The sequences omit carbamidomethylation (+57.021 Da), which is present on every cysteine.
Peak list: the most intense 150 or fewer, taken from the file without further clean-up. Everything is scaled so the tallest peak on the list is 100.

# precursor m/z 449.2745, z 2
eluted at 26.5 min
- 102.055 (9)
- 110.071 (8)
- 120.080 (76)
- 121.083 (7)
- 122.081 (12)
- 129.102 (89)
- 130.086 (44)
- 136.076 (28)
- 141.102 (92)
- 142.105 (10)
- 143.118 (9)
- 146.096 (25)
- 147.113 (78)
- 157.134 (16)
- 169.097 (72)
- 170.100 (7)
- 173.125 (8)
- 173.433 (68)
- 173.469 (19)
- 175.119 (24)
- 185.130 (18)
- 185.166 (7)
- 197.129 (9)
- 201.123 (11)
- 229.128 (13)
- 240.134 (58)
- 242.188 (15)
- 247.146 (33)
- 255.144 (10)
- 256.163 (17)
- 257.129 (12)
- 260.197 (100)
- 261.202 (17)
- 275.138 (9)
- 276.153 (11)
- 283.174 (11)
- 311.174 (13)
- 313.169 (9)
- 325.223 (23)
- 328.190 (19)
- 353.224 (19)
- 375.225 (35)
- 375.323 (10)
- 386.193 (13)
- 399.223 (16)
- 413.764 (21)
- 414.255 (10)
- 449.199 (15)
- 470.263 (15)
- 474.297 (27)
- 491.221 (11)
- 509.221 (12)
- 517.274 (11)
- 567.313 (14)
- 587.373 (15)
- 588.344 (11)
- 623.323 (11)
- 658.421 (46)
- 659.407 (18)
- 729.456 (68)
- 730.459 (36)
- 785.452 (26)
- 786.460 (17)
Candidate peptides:
- APAAIVDLK: very strong
Precursor mass error: +1.5 ppm
Explained intensity: 58%
Bond coverage: 8 of 8
Organism: Fusobacterium nucleatum
Matched peaks: 260.197 [y2], 141.102 [a2], 129.102 [y1-H2O], 147.113 [y1], 169.097 [b2], 729.456 [y7], 240.134 [b3], 658.421 [y6], 130.086 [y1-NH3], 730.459 [y7 iso1], 375.225 [y3], 474.297 [y4], 413.764 [y8 2+], 328.190 [IVD internal], 185.130 [AI internal], 261.202 [y2 iso1], 157.134 [AI-CO internal], 399.223 [AIVD internal], 242.188 [y2-H2O], 587.373 [y5], 567.313 [PAAIVD internal], 311.174 [b4], 142.105 [a2 iso1], 170.100 [b2 iso1]

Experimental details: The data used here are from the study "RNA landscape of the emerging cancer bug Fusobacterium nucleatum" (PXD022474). The sample was obtained from Fusobacterium nucleatum subsp. nucleatum ATCC 23726. Conditions of this sample: strain: ATCC 23726. Proteins were cut into peptides with trypsin. The instrument was Orbitrap Fusion, and the fragmentation method was HCD.